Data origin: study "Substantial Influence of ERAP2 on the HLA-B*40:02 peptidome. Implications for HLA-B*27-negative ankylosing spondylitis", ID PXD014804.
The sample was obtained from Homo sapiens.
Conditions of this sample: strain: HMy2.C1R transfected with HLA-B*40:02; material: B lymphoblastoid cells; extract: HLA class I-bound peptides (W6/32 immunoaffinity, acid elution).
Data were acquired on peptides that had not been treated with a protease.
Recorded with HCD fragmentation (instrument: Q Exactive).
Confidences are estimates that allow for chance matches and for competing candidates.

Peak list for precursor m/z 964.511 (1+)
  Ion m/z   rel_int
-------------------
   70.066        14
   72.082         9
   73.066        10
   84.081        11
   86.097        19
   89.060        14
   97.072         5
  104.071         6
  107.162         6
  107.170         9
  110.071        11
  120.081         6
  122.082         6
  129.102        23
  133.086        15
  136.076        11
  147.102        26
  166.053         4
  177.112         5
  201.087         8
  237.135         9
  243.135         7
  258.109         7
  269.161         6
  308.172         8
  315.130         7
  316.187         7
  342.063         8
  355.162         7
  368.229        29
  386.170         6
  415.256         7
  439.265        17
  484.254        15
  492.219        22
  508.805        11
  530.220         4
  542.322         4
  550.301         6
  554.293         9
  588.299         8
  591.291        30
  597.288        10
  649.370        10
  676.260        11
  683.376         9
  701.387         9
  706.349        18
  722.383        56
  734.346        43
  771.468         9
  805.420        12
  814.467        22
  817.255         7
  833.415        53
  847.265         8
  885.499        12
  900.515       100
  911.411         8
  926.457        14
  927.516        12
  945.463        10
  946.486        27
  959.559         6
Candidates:
1. IEPADAHVL 0.99
Modified residues: none; Formula: C43H69N11O14; Theoretical neutral mass: 963.5025 Da; Share of listed intensity explained: 41%; Backbone bonds with an ion: 6 of 8; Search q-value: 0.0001; Protein: N-alpha-acetyltransferase 50 (NAA50, Q9GZZ1); Organism: Homo sapiens
Fragment assignments: 368.23 (y3) | 439.27 (y4) | 554.29 (y5) | 722.38 (y7) | 243.14 (b2) | 597.29 (b6) | 734.35 (b7) | 833.42 (b8) | 706.35 (a7) | 805.42 (a8) | 258.11 (int. ADA) | 308.17 (int. AHV) | 355.16 (int. PADA) | 492.22 (int. PADAH) | 591.29 (int. PADAHV) | 70.07 (P immonium) | 72.08 (V immonium) | 86.10 (L/I immonium) | 110.07 (H immonium)